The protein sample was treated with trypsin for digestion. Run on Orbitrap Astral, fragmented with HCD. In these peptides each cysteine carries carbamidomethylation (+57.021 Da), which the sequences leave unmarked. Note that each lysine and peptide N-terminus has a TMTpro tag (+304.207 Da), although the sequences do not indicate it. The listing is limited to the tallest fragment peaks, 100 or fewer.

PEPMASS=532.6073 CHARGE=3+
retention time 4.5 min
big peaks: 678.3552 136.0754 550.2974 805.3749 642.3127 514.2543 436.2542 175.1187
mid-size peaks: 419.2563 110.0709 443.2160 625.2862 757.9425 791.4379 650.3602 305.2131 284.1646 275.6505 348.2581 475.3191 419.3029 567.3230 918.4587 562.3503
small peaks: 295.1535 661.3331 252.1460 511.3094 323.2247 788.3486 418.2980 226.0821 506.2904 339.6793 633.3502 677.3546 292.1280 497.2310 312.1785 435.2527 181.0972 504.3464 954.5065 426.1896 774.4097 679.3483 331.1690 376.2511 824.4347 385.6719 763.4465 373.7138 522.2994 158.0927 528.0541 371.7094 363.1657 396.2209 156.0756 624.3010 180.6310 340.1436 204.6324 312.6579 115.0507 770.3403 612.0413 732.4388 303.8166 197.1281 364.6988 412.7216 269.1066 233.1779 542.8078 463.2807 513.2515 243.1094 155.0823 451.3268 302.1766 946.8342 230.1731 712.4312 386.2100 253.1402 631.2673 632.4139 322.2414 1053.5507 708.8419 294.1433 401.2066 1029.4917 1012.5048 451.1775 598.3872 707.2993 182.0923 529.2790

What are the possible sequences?
MNQLYQAMHR
Match probability: 0.99

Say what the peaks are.
678.3552	b3
136.0754	immonium Y
550.2974	b2
805.3749	y6
642.3127	y5
514.2543	y4
436.2542	b1
175.1187	y1
110.0709	immonium H
443.2160	y3
625.2862	y5-NH3
791.4379	b4
650.3602	a3
305.2131	cleaved tag
918.4587	y7
295.1535	y2-NH3
661.3331	b3-NH3
788.3486	y6-NH3
292.1280	YQ internal
497.2310	y4-NH3
312.1785	y2
954.5065	b5
426.1896	y3-NH3
774.4097	b4-NH3
763.4465	a4
522.2994	a2
158.0927	y1-NH3
363.1657	YQA internal
340.1436	AMH internal
269.1066	MH internal
243.1094	NQ internal
1029.4917	y8-NH3

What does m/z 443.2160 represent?
The peak at m/z 443.2160 is the ion y3, which here means the last 3 residues (MHR), charge 1+.

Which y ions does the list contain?
y1, y2, y3, y4, y5, y6 and y7.